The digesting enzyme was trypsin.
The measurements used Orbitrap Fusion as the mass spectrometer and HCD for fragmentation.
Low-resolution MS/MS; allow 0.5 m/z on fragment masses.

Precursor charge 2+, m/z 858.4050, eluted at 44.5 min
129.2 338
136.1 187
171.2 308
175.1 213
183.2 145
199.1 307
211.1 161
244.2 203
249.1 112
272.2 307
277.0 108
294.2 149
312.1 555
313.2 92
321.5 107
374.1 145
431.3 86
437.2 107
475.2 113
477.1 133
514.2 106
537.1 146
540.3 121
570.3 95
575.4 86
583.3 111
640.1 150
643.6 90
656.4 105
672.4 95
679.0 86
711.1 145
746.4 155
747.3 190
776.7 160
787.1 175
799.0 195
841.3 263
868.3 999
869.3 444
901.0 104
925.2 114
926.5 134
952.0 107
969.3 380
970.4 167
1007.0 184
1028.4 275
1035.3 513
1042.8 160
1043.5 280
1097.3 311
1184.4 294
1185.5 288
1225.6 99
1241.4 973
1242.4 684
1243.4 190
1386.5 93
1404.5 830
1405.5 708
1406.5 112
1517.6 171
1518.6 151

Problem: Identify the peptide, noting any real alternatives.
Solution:
1. TPIYGSQTPMYGTGSR	confident, 99%

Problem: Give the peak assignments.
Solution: Imm-Y 136.1; a2 171.2; y1 175.1; b2 199.1; b3 312.1; b4 475.2; y5 477.1; b5-H2O 514.2; y10-H2O 2+ 540.3; y6 640.1; b7 747.3; y8 868.3; y8 isotope 869.3; y9 969.3; y9 isotope 970.4; y10 1097.3; y11 1184.4; y12 1241.4; y12 isotope 1242.4; y13-H2O 1386.5; y13 1404.5; y13 isotope 1405.5; y14 1517.6; y14 isotope 1518.6

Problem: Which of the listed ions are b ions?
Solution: b2, b3, b4 and b7.

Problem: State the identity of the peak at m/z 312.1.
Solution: The ion observed at m/z 312.1 is b3. It represents the first 3 residues (TPI), charge 1+.

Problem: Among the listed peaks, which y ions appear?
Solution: y1, y5, y6, y8, y9, y10, y11, y12, y13 and y14.